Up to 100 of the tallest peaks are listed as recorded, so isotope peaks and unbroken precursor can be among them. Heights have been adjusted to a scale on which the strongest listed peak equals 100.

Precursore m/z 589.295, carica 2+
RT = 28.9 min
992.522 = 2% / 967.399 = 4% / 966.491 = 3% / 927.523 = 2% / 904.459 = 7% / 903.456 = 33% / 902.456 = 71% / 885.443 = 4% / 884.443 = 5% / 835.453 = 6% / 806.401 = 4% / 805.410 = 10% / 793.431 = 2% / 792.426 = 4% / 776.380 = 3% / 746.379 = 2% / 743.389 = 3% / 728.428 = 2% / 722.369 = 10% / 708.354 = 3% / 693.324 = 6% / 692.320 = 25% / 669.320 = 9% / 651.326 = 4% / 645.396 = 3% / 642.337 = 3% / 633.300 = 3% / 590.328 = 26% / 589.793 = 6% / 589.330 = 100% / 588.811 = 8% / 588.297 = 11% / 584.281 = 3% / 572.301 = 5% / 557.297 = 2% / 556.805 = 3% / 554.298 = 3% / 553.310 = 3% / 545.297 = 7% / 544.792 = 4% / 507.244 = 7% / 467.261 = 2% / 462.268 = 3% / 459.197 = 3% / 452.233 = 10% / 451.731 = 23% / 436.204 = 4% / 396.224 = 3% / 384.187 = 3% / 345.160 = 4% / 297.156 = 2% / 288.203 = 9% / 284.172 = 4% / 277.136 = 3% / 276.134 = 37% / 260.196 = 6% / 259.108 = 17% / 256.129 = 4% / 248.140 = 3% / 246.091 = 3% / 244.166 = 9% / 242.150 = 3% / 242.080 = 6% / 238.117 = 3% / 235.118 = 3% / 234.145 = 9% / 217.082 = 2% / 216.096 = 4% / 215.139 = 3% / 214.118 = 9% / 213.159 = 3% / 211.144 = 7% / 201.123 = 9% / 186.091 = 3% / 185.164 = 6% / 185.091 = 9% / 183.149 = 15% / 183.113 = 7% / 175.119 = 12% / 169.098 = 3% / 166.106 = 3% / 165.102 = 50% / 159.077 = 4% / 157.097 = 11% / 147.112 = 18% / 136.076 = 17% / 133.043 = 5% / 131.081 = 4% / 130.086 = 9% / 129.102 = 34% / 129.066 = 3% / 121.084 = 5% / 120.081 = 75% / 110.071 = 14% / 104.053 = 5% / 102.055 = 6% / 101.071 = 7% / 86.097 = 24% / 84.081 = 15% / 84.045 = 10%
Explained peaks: 147.112: y1 +K, 234.145: y2 +S, 436.204: y4 +SD, 507.244: y5 +A, 692.320: y7 +GQ, 805.410: y8 +I, 902.456: y9 +P, 451.731: y9^2+, 276.134: b2 +FQ, 129.102: y1-H2O, 130.086: y1-NH3, 884.443: y9-H2O, 259.108: b2-NH3, 248.140: a2, 131.081: AS-CO internal, 159.077: AS internal, 183.149: PI-CO internal, 211.144: PI internal, 396.224: QPIG internal, 467.261: PIGQA internal, 84.045: imm(Q-NH3), 84.081: imm(K-NH3), 86.097: imm(L/I), 101.071: imm(Q), 120.081: imm(F), 121.084: imm(F) 13C, 277.136: b2 13C, 452.233: y9^2+ 13C, 693.324: y7 13C, 885.443: y9-H2O 13C, 903.456: y9 13C, 904.459: y9 13C2
Candidates, best first:
#1 FQPIGQASDSK | very strong, 99%
Modifications: none; Chemical formula: C51H80N14O18; Calculated mass: 1176.5775 Da; Matched intensity: 50%; Cleavages seen: 7 of 10; Precursor neutral mass: 1176.575 Da; Residues the ladder does not order: F1-Q2, G5-Q6, S8-D9
Likely also present: SPAQM[Oxidation]GNTLLK [z=2] - 185.091: b2, 256.129: b3, 260.196: y2, 384.187: b4, 645.396: y6, 792.426: y7

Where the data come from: Organism: Nasonia vitripennis. Cleaved with trypsin. Source instrument: Q Exactive HF.